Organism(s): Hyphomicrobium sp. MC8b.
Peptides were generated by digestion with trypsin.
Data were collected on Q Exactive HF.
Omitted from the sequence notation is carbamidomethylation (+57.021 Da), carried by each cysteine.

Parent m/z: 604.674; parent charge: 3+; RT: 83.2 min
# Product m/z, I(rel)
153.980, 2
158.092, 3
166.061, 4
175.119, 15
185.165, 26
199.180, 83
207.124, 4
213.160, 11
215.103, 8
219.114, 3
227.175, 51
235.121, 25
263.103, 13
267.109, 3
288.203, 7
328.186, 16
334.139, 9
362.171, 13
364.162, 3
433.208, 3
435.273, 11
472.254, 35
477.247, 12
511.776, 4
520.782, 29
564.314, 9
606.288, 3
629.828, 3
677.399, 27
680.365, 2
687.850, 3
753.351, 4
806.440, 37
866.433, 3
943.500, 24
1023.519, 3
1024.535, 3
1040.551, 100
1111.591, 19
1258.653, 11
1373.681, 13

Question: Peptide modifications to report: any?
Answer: None.

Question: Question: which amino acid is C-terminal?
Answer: Arginine (R)

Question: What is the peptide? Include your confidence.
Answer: LLIVDFAPHELEFLR (99%)

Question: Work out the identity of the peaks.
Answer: y1 = 175.119 | y2 = 288.203 | y3 = 435.273 | y4 = 564.314 | y5 = 677.399 | y6 = 806.440 | y7 = 943.500 | y7(2+) = 472.254 | y8 = 1040.551 | y8(2+) = 520.782 | y9 = 1111.591 | y10 = 1258.653 | y10(2+) = 629.828 | y11 = 1373.681 | b2 = 227.175 | y1-NH3 = 158.092 | y8-NH3 = 1023.519 | y8-H2O(2+) = 511.776 | b12-H2O(2+) = 680.365 | a2 = 199.180 | internal IV-CO = 185.165 | internal PH-CO = 207.124 | internal IV = 213.160 | internal VD = 215.103 | internal FA = 219.114 | internal PH = 235.121 | internal DF = 263.103 | internal HE = 267.109 | internal IVD = 328.186 | internal DFA = 334.139 | internal VDF = 362.171 | internal PHE = 364.162 | internal VDFA = 433.208 | internal PHEL = 477.247 | internal PHELE = 606.288

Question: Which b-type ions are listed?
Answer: b2.